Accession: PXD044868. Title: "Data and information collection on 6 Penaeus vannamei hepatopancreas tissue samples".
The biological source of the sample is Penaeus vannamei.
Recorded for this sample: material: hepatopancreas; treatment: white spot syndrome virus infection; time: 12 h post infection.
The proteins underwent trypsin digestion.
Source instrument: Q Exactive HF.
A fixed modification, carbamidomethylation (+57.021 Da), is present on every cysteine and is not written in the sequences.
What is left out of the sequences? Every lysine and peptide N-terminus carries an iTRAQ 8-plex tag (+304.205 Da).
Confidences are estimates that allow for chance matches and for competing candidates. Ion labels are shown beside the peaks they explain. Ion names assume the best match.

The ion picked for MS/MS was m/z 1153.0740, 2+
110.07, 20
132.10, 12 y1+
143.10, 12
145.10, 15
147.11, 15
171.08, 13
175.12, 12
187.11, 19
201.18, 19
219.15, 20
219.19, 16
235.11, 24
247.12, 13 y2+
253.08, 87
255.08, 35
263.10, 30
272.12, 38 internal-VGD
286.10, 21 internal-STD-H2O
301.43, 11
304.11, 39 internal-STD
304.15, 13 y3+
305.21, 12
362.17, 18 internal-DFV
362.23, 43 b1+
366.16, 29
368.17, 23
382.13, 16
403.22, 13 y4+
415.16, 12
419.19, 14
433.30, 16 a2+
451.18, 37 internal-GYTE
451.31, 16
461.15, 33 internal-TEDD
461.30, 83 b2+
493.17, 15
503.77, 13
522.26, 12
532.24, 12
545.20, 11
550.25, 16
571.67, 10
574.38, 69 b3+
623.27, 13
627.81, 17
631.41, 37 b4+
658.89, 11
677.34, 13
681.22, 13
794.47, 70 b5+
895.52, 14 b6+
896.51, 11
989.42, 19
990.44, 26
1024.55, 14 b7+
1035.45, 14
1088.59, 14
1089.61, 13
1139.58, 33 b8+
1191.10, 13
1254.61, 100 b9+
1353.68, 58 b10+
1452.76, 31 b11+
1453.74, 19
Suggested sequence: GVLGYTEDDVVSTDFVGDI (firm, 99%)
Backbone bonds with an ion: 15 of 18
Observed mass: 2304.133 Da